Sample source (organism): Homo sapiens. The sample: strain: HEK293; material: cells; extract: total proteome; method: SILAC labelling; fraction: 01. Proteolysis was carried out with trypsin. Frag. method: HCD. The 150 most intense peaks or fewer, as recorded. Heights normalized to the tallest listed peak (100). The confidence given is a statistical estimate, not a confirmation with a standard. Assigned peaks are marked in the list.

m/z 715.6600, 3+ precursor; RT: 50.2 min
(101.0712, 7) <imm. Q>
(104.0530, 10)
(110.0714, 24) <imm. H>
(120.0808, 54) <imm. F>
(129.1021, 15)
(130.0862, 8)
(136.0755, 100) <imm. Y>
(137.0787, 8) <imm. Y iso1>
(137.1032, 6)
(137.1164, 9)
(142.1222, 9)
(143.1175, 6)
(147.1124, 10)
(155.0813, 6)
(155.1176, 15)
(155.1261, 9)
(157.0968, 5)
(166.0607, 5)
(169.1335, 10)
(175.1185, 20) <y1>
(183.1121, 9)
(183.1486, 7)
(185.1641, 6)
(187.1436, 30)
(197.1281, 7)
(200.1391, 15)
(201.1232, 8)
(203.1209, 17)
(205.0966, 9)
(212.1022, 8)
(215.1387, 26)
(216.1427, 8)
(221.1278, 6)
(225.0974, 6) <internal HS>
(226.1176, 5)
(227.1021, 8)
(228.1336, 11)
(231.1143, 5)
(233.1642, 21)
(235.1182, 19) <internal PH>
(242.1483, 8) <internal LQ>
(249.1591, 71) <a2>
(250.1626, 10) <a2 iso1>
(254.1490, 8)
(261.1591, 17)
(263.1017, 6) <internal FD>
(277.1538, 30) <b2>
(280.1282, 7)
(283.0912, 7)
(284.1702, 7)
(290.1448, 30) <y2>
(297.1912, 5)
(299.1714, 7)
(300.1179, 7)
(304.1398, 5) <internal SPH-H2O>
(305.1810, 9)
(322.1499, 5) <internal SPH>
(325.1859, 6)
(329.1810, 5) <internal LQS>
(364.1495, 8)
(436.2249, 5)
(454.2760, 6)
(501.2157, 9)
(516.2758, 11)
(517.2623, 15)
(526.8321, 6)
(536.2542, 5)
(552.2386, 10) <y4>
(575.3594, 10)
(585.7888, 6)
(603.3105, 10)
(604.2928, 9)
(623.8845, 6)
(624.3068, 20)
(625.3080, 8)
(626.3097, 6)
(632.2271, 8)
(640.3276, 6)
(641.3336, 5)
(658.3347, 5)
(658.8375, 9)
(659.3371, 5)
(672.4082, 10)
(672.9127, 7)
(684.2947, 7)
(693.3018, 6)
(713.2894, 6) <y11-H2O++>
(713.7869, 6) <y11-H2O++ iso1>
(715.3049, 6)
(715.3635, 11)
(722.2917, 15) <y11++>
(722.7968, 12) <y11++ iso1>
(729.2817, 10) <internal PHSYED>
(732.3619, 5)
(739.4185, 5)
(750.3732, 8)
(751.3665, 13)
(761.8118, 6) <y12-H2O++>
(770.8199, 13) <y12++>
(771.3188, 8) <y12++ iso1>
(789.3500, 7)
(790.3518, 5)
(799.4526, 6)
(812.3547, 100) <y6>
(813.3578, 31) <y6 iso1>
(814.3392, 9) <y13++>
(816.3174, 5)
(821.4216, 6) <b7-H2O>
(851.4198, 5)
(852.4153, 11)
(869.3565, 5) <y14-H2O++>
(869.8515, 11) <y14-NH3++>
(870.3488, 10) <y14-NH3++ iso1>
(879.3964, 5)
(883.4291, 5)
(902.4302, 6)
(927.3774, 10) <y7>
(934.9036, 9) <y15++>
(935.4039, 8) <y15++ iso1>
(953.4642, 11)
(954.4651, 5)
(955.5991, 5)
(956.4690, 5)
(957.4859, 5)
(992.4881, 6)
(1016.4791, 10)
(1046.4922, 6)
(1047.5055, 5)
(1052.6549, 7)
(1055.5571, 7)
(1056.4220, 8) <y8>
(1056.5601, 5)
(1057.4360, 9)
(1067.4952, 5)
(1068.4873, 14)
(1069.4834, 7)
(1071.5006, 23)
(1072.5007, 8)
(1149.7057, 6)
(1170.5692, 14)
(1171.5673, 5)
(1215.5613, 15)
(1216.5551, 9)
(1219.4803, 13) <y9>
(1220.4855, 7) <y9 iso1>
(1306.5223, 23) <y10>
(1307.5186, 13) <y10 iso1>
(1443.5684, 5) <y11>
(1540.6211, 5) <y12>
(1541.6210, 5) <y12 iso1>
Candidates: {"LYLQSPHSYEDPYFDDR": "very likely"}
Mods: none
Molecular formula: C98H133N23O32
Calculated monoisotopic mass: 2143.9487 Da
Precursor error: +4.4 ppm
Backbone bonds with an ion: 12 of 16
Protein: Plakophilin-4 (PKP4, Q99569)
Position in protein: 1131-1147
Precursor neutral mass: 2143.958 Da